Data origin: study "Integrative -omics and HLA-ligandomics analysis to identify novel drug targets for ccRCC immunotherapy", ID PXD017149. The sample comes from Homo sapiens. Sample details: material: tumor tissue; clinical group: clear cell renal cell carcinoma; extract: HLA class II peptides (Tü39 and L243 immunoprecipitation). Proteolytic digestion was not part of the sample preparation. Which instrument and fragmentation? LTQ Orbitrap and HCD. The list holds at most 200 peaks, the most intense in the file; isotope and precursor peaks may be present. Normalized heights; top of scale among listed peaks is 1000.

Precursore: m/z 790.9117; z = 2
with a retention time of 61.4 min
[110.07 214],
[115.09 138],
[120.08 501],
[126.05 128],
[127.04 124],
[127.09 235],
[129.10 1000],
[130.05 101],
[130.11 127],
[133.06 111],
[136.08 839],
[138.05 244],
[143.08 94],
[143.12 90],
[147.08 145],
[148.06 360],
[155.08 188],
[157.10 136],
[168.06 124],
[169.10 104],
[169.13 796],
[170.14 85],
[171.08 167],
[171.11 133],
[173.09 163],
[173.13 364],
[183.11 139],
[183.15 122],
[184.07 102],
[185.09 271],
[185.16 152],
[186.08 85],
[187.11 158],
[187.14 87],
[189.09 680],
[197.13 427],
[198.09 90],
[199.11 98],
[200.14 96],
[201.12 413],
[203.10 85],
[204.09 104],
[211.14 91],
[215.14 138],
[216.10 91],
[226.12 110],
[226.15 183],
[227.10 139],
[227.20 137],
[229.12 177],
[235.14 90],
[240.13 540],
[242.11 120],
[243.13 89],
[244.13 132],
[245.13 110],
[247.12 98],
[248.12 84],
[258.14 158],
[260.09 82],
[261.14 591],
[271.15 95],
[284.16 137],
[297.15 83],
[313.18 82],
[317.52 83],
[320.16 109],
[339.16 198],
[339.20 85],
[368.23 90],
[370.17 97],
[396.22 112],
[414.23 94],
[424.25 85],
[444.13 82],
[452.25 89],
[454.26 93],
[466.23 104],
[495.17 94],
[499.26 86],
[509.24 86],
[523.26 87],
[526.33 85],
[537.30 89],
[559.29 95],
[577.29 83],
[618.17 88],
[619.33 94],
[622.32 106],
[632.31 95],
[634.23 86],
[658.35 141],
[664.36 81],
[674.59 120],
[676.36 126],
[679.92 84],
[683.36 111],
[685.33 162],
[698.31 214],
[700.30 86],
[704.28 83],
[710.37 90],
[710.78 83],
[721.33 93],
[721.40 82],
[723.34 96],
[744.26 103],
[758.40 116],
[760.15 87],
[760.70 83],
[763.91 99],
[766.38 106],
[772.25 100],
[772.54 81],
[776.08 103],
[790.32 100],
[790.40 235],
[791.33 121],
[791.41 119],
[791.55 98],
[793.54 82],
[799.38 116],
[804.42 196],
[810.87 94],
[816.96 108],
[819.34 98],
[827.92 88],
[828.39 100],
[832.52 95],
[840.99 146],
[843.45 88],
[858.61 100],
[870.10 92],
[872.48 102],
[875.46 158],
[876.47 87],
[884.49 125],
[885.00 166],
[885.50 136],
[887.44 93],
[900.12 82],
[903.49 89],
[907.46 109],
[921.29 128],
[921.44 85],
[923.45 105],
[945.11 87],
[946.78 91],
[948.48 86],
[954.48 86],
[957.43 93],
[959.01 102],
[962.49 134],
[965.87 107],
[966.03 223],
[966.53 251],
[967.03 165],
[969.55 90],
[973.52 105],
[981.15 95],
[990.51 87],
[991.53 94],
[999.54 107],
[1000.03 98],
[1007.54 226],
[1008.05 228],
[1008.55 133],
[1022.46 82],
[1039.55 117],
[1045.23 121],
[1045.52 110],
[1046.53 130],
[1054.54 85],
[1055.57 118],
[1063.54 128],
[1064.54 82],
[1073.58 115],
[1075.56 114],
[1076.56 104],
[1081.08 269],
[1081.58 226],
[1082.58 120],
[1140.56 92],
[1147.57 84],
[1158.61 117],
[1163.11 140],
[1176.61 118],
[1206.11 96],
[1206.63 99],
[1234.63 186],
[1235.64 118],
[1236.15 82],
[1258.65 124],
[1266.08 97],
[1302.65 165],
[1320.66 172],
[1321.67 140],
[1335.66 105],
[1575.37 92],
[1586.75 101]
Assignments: 148.06 y1 +E, 261.14 y2 +L, 619.33 y6, 258.14 b2 +EK, 414.23 b4 +GV, 577.29 b5 +Y, 676.36 b6 +V, 804.42 b7 +Q, 875.46 b8 +A, 962.49 b9 +S, 1063.54 b10 +T, 1176.61 b11 +L, 1320.66 b13 +GS, 130.05 y1-H2O, 243.13 y2-H2O, 887.44 y9-H2O, 240.13 b2-H2O, 297.15 b3-H2O, 396.22 b4-H2O, 559.29 b5-H2O, 658.35 b6-H2O, 1045.52 b10-H2O, 1046.53 b10-NH3, 523.26 b10-H2O^2, 1158.61 b11-H2O, 1302.65 b13-H2O, 320.16 int(GVY), 136.08 immonium Y, 876.47 b8 iso1, 1064.54 b10 iso1, 1321.67 b13 iso1
Suggested sequence: EKGVYVQASTLGSLE [0.99]
Molecular formula: C69H113N17O25 | Calculated mass: 1579.8094 Da | Precursor mass error: -0.3 ppm | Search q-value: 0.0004 | From protein: Eukaryotic translation initiation factor 5B (EIF5B, O60841) | Protein positions: 978-992 | Order not shown by the fragments: E1-K2, G3-V4, G12-S13